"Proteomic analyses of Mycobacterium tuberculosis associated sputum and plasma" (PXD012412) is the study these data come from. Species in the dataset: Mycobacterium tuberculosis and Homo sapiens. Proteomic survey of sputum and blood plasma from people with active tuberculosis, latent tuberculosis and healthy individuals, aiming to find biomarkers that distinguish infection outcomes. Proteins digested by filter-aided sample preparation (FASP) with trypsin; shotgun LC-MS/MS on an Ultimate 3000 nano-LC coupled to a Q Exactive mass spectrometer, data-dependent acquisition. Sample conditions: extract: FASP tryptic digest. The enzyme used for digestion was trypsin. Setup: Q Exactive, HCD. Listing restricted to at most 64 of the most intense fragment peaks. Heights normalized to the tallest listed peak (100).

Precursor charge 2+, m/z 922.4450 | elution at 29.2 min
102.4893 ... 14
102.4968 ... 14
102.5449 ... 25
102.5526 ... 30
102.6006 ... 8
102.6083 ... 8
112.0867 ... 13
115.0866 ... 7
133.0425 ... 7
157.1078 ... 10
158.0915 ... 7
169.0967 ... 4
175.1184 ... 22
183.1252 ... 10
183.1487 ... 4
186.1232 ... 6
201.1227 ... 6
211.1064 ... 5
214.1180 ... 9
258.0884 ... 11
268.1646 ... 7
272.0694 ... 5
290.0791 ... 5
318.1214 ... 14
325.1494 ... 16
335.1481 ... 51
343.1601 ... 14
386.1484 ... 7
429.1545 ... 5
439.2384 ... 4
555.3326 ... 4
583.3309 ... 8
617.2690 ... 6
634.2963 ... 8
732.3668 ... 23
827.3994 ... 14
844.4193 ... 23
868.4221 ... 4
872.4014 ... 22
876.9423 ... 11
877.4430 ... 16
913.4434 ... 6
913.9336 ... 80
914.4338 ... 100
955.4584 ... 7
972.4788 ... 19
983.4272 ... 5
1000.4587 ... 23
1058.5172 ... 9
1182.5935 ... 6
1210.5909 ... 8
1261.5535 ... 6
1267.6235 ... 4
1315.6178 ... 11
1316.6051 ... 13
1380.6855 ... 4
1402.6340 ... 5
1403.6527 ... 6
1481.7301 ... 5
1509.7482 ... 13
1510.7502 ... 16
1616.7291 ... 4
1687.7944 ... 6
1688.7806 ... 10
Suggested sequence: LTDPRGAQAHYQ[Deamidated]AVC[Carbamidomethyl]R - 0.60; or anything else - 0.40
Measured neutral mass: 1842.875 Da
Ions assigned:
102.4893 ... 14 <none>
102.4968 ... 14 <none>
102.5449 ... 25 <none>
102.5526 ... 30 <none>
102.6006 ... 8 <none>
102.6083 ... 8 <none>
112.0867 ... 13 <imm. R-NH3>
115.0866 ... 7 <none>
133.0425 ... 7 <imm. C(cam)>
157.1078 ... 10 <y1-H2O>
158.0915 ... 7 <y1-NH3>
169.0967 ... 4 <none>
175.1184 ... 22 <y1>
183.1252 ... 10 <none>
183.1487 ... 4 <none>
186.1232 ... 6 <none>
201.1227 ... 6 <none>
211.1064 ... 5 <none>
214.1180 ... 9 <none>
258.0884 ... 11 <none>
268.1646 ... 7 <none>
272.0694 ... 5 <none>
290.0791 ... 5 <none>
318.1214 ... 14 <y2-NH3>
325.1494 ... 16 <none>
335.1481 ... 51 <y2>
343.1601 ... 14 <none>
386.1484 ... 7 <none>
429.1545 ... 5 <none>
439.2384 ... 4 <none>
555.3326 ... 4 <none>
583.3309 ... 8 <none>
617.2690 ... 6 <y5-NH3>
634.2963 ... 8 <y5>
732.3668 ... 23 <none>
827.3994 ... 14 <none>
844.4193 ... 23 <none>
868.4221 ... 4 <none>
872.4014 ... 22 <none>
876.9423 ... 11 <none>
877.4430 ... 16 <none>
913.4434 ... 6 <prec-H2O^2+>
913.9336 ... 80 <prec-NH3^2+>
914.4338 ... 100 <prec-NH3^2+ 13C>
955.4584 ... 7 <none>
972.4788 ... 19 <none>
983.4272 ... 5 <none>
1000.4587 ... 23 <none>
1058.5172 ... 9 <none>
1182.5935 ... 6 <a11>
1210.5909 ... 8 <b11>
1261.5535 ... 6 <none>
1267.6235 ... 4 <none>
1315.6178 ... 11 <none>
1316.6051 ... 13 <none>
1380.6855 ... 4 <none>
1402.6340 ... 5 <none>
1403.6527 ... 6 <none>
1481.7301 ... 5 <none>
1509.7482 ... 13 <b14>
1510.7502 ... 16 <b14 13C>
1616.7291 ... 4 <none>
1687.7944 ... 6 <none>
1688.7806 ... 10 <none>